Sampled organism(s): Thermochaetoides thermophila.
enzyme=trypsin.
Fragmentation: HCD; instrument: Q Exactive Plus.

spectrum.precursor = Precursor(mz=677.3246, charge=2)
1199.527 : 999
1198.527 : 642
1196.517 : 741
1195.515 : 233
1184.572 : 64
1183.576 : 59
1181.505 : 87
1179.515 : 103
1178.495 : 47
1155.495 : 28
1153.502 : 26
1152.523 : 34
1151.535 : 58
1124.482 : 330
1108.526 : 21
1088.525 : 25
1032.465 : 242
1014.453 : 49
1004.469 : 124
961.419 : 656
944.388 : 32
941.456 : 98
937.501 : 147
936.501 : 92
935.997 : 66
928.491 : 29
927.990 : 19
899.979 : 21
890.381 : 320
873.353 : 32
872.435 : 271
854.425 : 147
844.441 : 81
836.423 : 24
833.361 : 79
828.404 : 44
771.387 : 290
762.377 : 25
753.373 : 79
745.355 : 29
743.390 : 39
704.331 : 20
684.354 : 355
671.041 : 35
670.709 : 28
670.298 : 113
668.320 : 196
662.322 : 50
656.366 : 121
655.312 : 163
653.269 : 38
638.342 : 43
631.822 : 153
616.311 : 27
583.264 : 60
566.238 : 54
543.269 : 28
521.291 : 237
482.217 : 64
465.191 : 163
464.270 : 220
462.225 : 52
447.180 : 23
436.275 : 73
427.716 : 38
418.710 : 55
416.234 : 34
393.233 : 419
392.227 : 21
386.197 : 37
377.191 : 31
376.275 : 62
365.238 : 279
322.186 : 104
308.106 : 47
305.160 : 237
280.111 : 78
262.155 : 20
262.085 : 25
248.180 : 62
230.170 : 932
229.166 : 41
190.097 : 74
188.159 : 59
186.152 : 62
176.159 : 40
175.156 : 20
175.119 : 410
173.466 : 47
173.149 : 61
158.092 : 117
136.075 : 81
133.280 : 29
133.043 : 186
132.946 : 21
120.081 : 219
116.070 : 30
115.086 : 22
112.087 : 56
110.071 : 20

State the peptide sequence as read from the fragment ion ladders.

Neutral mass 1352.635 Da (precursor m/z 677.3246, 2+).

The y series goes from the C-terminus, and its starting value is water plus a proton (19.018):
y1 175.119: +156.101 = R
y2 322.186: +147.067 = F
y3 482.217: +160.031 = C(+57.02)
y4 583.264: +101.047 = T
y5 670.298: +87.034 = S
y6 833.361: +163.063 = Y
y7 890.381: +57.020 = G
y8 961.419: +71.038 = A
Whole peptide (MH+) minus the last y ion: 392.22 = Y with the terminal +229.16

b ladder as read from the N-terminus, with a proton (1.007) as the base:
b1 393.233: +392.226 = Y with the terminal +229.16
b2 464.270: +71.037 = A
b3 521.291: +57.021 = G
b4 684.354: +163.063 = Y
b5 771.387: +87.033 = S
b6 872.435: +101.048 = T
b7 1032.465: +160.030 = C(+57.02)
Delta mass, final b ion to full peptide (MH+ minus water): 303.17 = perhaps F + R (order unknown)

Peptide match [TMT6plex]-YAGYSTC[Carbamidomethyl]FR; calc. mass 1352.639 Da.

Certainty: 99%
Fragment ions:
ion	m/z
immonium R-NH3	112.087
immonium F	120.081
immonium C(cam)	133.043
immonium Y	136.075
y1-NH3	158.092
y1	175.119
whole tag	230.170
TC[Carbamidomethyl] internal	262.085
C[Carbamidomethyl]F-CO internal	280.111
y2-NH3	305.160
C[Carbamidomethyl]F internal	308.106
y2	322.186
a1	365.238
b1	393.233
a2	436.275
b2	464.270
y3-NH3	465.191
y3	482.217
b3	521.291
y4-NH3	566.238
y4	583.264
y5-NH3	653.269
parent-H2O^2	668.320
y5	670.298
b4	684.354
a5	743.390
b5-H2O	753.373
b5	771.387
y6	833.361
a6	844.441
b6-H2O	854.425
b6	872.435
y7-NH3	873.353
y7	890.381
y8-NH3	944.388
y8	961.419
a7	1004.469
b7-H2O	1014.453
b7	1032.465